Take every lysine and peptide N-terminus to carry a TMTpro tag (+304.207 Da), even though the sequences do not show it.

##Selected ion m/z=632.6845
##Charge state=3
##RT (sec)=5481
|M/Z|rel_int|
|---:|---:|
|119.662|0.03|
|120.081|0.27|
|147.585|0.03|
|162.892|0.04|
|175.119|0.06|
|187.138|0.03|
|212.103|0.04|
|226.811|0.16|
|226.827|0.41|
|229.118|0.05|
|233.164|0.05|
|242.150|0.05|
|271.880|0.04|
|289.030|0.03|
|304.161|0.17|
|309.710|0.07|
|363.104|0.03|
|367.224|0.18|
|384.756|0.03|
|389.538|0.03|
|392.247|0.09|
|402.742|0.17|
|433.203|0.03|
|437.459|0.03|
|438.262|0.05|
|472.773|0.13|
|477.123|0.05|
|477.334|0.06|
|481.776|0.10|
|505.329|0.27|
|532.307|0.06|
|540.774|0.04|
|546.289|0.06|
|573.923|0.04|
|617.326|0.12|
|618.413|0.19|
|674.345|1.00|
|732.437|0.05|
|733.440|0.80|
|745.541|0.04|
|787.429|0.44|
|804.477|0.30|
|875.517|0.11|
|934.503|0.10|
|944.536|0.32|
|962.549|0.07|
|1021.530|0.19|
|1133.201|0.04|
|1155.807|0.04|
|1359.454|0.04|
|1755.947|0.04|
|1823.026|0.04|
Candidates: {"SLLDAASFIGAIEER": "very high"}
Formula: C78[13C]7H139N19[15N]2O27 | Calculated mass: 1895.0325 Da | Error: -0.4 ppm | From protein: Glucose-1-phosphate thymidylyltransferase (rfbA, Q6MLY3) | Position in protein: 234-248 | Precursor neutral mass: 1895.032 Da | Order not shown by the fragments: none
Fragment annotation: imm(F) (120.081), y1+ (175.119), internal-LD (229.118), internal-IGA (242.150), y2+ (304.161), b1+ (392.247), y3+ (433.203), a2+ (477.334), b2+ (505.329), y4+ (546.289), y5+ (617.326), b3+ (618.413), y6+ (674.345), b4+ (733.440), y7+ (787.429), b5+ (804.477), b6+ (875.517), y8+ (934.503), b7-H2O+ (944.536), b7+ (962.549), y9+ (1021.530)

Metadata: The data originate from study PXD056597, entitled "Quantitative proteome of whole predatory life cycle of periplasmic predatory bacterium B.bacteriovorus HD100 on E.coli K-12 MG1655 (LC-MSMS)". The sample comes from Bdellovibrio bacteriovorus HD100. Experimental condition: strain: HD100 and K-12 MG1655; material: cell pellet; genotype: wild type; medium: Ca/HEPES buffer. The protease here was trypsin. Data acquired on Orbitrap Fusion Lumos.